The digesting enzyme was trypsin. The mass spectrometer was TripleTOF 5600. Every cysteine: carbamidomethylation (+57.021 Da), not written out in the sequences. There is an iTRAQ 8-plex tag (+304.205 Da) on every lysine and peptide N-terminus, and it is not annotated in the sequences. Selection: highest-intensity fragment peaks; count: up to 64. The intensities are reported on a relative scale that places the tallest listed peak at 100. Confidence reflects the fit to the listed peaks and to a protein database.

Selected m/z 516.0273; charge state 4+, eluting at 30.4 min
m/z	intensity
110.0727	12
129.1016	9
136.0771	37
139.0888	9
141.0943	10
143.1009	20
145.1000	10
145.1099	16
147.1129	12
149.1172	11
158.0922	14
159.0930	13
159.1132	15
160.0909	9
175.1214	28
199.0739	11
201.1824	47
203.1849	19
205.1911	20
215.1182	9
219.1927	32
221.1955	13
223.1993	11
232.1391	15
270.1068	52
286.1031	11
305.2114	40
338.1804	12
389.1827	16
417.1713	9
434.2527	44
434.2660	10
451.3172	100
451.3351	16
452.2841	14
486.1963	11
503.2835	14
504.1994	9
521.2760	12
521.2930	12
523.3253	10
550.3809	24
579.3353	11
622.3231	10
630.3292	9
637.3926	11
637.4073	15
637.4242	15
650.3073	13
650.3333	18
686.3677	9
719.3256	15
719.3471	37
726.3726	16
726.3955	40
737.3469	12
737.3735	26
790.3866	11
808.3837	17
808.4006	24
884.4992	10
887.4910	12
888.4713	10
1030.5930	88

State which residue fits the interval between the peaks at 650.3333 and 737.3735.
Observed difference: 87.0402. Matching residue: serine (S). Residue mass: 87.0320.

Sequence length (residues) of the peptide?
14 amino acid residues.

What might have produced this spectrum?
ESESAPGDFSLSVK, probability 0.99

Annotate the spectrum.
270.1068	PGD internal
305.2114	tag ion
434.2527	b1
451.3172	y1
503.2835	b2-H2O
521.2930	b2
550.3809	y2
622.3231	a3
637.4242	y3
650.3333	b3
719.3471	b4-H2O
737.3735	b4
790.3866	b5-H2O
808.4006	b5

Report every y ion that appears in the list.
y1, y2 and y3.